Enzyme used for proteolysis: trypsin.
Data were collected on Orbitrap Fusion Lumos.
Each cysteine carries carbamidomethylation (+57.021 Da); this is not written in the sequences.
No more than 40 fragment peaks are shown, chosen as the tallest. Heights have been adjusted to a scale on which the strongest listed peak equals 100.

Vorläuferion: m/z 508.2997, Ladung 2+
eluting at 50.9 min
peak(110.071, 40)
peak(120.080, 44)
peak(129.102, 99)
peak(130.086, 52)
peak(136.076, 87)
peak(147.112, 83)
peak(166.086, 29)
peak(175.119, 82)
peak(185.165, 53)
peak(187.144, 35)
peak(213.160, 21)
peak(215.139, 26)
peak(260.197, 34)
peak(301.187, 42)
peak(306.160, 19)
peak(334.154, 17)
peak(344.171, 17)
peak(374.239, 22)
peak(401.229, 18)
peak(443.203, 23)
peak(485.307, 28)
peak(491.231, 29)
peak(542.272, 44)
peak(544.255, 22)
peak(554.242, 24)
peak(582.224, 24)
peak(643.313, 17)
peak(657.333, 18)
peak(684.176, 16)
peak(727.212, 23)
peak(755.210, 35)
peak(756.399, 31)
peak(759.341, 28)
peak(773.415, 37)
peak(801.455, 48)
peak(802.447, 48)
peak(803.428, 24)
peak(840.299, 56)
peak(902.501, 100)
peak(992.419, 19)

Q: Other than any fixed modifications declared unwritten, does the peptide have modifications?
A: No, there is none to report.

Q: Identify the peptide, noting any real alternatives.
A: LTSAHFVLK
Estimated probability: 0.99

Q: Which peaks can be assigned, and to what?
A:
y1 +K: 147.112
y2 +L: 260.197
y7: 801.455
y7 2+: 401.229
y8 +T: 902.501
b2 +LT: 215.139
b6: 657.333
b7 +V: 756.399
y1-H2O: 129.102
y1-NH3: 130.086
a2: 187.144
internal SAHF: 443.203
immonium H: 110.071
immonium F: 120.080

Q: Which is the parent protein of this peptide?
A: Uncharacterized protein (g.23206, A0A1B6GWR3, Cuerna arida), residues 29 to 37.

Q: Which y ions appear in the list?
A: y1, y2, y7 and y8.

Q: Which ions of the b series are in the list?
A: b2, b6 and b7.